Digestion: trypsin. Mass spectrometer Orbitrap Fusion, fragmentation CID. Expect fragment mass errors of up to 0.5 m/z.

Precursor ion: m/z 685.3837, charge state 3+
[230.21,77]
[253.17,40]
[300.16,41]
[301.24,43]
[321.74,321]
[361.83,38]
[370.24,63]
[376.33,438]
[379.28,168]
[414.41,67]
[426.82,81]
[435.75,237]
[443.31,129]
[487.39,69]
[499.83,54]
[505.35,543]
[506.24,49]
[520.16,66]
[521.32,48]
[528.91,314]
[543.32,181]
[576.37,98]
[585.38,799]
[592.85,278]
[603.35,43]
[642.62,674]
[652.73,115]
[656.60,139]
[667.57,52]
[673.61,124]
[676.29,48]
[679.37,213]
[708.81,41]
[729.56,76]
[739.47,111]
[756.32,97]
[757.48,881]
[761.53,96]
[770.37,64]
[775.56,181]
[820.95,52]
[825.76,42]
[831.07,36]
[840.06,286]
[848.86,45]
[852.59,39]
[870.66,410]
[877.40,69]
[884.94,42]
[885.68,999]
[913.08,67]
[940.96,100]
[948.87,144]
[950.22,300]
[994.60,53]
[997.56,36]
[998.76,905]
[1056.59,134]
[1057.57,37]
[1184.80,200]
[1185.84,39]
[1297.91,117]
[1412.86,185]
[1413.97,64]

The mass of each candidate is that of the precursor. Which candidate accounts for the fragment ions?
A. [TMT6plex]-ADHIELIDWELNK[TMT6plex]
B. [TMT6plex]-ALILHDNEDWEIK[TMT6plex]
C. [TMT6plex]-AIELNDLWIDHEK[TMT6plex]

C

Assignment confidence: 99%
Peak labels:
376.33 y1
505.35 y2
642.62 y3
321.74 y3^2+
757.48 y4
379.28 y4^2+
870.66 y5
435.75 y5^2+
1056.59 y6
528.91 y6^2+
585.38 y7^2+
756.32 y10^2+
820.95 y11^2+
301.24 b1
414.41 b2
543.32 b3
656.60 b4
885.68 b6
443.31 b6^2+
998.76 b7
499.83 b7^2+
1184.80 b8
592.85 b8^2+
1297.91 b9
1412.86 b10
775.56 b11^2+
840.06 b12^2+
487.39 y2-H2O
739.47 y4-H2O
852.59 y5-H2O
576.37 y7-H2O^2+
831.07 b12-H2O^2+
506.24 y2 iso1
1057.57 y6 iso1
1185.84 b8 iso1
1413.97 b10 iso1